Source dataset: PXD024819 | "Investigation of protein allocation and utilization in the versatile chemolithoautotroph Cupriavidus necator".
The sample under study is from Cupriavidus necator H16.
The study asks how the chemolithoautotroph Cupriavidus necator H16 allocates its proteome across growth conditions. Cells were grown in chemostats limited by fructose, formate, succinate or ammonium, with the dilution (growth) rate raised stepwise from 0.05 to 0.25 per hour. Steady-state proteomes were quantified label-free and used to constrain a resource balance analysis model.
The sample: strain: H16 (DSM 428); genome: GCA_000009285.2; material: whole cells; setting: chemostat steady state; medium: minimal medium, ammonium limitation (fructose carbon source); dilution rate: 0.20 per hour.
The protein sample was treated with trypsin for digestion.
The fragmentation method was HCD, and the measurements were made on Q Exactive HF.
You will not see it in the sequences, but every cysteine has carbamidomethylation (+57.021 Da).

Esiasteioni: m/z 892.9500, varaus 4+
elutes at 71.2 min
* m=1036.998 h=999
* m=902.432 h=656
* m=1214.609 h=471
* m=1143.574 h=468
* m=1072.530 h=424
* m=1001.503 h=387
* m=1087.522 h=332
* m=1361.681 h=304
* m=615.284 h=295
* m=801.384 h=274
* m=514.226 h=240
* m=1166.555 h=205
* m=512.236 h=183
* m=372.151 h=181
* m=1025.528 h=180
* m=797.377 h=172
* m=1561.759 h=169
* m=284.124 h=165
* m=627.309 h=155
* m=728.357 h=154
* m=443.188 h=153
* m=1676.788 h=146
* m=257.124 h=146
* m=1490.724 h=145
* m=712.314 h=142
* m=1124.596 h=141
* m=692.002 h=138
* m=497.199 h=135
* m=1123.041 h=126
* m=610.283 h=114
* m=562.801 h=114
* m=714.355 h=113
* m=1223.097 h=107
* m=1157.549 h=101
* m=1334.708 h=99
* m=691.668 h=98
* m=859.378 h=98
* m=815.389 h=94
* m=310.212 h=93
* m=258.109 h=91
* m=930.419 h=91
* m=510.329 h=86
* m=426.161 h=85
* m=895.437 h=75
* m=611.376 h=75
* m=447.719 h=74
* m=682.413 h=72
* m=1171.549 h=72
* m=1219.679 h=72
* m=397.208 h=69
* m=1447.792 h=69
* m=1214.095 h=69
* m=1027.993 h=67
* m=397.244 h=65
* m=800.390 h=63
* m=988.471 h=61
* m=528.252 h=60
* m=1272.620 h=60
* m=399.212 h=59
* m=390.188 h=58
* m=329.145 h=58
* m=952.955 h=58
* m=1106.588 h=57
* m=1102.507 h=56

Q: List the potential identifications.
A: NAADAALTSPLVLSATPADLDAEFAAAVTSVSESHR
How sure: 99%

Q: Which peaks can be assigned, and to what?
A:
399.212	y3
528.252	y4
615.284	y5
714.355	y6
801.384	y7
902.432	y8
1001.503	y9
1072.530	y10
1143.574	y11
1214.609	y12
1361.681	y13
1490.724	y14
1561.759	y15
1676.788	y16
895.437	y17++
952.955	y18++
988.471	y19++
1036.998	y20++
691.668	y20+++
1087.522	y21++
1123.041	y22++
1166.555	y23++
1223.097	y24++
257.124	b3
372.151	b4
443.188	b5
514.226	b6
627.309	b7
728.357	b8
815.389	b9
1025.528	b11
1124.596	b12
1027.993	y20-H2O++
1157.549	y23-H2O++
1214.095	y24-H2O++
426.161	b5-NH3
497.199	b6-NH3
610.283	b7-NH3
797.377	b9-H2O
1106.588	b12-H2O
258.109	AAD internal
284.124	PAD internal
310.212	PLV internal
329.145	AADA internal
397.208	PADL internal
397.244	SPLV internal
510.329	PLVLS internal
512.236	PADLD internal
692.002	y20+++ isotope

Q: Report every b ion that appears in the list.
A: b3, b4, b5, b6, b7, b8, b9, b11 and b12.

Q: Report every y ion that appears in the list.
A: y3, y4, y5, y6, y7, y8, y9, y10, y11, y12, y13, y14, y15, y16, y17, y18, y19, y20, y21, y22, y23 and y24.